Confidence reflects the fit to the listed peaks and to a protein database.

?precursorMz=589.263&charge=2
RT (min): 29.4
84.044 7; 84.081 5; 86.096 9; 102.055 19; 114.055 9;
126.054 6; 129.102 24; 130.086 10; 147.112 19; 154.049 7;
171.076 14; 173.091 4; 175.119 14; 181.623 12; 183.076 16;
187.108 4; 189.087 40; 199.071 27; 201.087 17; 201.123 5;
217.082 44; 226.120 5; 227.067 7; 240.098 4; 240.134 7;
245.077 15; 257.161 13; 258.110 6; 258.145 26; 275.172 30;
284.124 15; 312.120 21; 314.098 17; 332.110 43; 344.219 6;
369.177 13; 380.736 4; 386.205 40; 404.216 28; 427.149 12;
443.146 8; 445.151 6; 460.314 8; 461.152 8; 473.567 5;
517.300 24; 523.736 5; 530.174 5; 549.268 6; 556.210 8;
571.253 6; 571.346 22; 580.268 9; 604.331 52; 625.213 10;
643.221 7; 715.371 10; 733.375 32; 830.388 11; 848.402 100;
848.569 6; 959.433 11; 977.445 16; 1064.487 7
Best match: [Acetyl]-ASEDESIEQK - very strong
PTMs: acetylation on the N-terminus
Chemical formula: C47H76N12O23
Calculated mass: 1176.5146 Da
Intensity explained: 78%
Backbone bonds with an ion: 9 of 9
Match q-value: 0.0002
Measured neutral mass: 1176.511 Da
Stretches of unproven order: none
Assigned peaks:
m/z 84.04: imm. E-H2O
m/z 84.08: imm. K-NH3
m/z 86.10: imm. L/I
m/z 102.06: imm. E
m/z 114.06: b1
m/z 129.10: y1-H2O
m/z 130.09: y1-NH3
m/z 147.11: y1
m/z 173.09: a2
m/z 183.08: b2-H2O
m/z 189.09: int. SE-CO
m/z 199.07: int. SE-H2O
m/z 201.09: b2
m/z 201.12: int. SI
m/z 217.08: int. SE
m/z 227.07: int. ED-H2O
m/z 240.10: int. EQ-H2O
m/z 245.08: int. ED
m/z 257.16: y2-H2O
m/z 258.11: int. EQ
m/z 258.15: y2-NH3
m/z 275.17: y2
m/z 312.12: b3-H2O
m/z 314.10: int. SED-H2O
m/z 332.11: int. SED
m/z 386.21: y3-H2O
m/z 404.22: y3
m/z 427.15: b4-H2O
m/z 461.15: int. SEDE
m/z 517.30: y4
m/z 523.74: y9-H2O++
m/z 604.33: y5
m/z 643.22: b6-H2O
m/z 733.38: y6
m/z 830.39: y7-H2O
m/z 848.40: y7
m/z 959.43: y8-H2O
m/z 977.45: y8
m/z 1064.49: y9

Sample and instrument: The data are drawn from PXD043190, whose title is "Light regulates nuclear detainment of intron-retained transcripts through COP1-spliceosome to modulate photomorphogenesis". Source organism: Arabidopsis thaliana. Sample details: genotype: DCS3 overexpression (HA tag); treatment: immunoprecipitation bait DCS3 (HA tag). The digestion used trypsin. Instrument and fragmentation method: Orbitrap Fusion, HCD.